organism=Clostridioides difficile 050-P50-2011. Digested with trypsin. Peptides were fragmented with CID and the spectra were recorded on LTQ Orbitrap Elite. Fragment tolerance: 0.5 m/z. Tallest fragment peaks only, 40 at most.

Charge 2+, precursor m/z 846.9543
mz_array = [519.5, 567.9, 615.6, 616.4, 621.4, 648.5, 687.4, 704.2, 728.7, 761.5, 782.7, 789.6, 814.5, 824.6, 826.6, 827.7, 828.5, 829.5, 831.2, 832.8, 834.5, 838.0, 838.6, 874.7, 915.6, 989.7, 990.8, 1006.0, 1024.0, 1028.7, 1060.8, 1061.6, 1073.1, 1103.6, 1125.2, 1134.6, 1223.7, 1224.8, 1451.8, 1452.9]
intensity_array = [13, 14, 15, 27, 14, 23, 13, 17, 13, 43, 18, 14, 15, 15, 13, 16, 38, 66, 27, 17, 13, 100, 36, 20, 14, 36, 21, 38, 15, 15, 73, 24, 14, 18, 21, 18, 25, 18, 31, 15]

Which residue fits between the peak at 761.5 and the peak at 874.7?
Spacing 113.2 -> leucine or isoleucine (L/I), residue mass 113.1.

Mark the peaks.
519.5 = y5; 648.5 = y6 +E; 761.5 = y7 +I; 874.7 = y8 +I; 989.7 = y9 +D; 1060.8 = y10 +A; 1223.7 = y11 +Y; 1451.8 = y13 +DL; 704.2 = b6; 615.6 = b5-H2O; 616.4 = b5-NH3; 687.4 = b6-NH3; 915.6 = b8-NH3; 1028.7 = b9-NH3; 838.0 = precursor-H2O^2+; 990.8 = y9 isotope; 1061.6 = y10 isotope; 1224.8 = y11 isotope; 1452.9 = y13 isotope

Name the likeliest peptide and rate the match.
QLDLYADIIETLTGK
Confidence: 0.99
Alternative assignments: none close

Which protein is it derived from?
ATP-dependent helicase/nuclease subunit A (addA, Q18AN9), residues 1243 to 1257.